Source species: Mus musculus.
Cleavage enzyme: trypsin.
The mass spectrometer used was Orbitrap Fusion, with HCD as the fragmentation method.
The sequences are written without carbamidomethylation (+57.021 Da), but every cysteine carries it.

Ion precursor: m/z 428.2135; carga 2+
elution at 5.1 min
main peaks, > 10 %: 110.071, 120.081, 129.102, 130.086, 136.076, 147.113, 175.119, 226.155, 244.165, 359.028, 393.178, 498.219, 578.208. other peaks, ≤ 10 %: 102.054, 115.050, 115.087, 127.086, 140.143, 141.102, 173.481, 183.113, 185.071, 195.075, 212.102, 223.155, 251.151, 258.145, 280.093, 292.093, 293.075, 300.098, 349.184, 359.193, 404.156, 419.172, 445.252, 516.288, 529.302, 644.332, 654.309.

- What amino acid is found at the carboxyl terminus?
  Lysine [K].

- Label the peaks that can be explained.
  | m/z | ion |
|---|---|
| 147.113 | y1 |
| 244.165 | y2 |
| 359.193 | y3 |
| 529.302 | y5 |
| 644.332 | y6 |
| 212.102 | b2 |
| 129.102 | y1-H2O |
| 130.086 | y1-NH3 |
| 226.155 | y2-H2O |
| 195.075 | b2-NH3 |
| 498.219 | int PDGID |

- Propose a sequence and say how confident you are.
  NPDGIDPK
Estimated probability: 99%

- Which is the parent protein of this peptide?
  Glutamate dehydrogenase 1, mitochondrial (Glud1, P26443), residues 339 to 346.

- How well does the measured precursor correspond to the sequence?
  A theoretical m/z of 428.2140 puts the error at -1.1 ppm.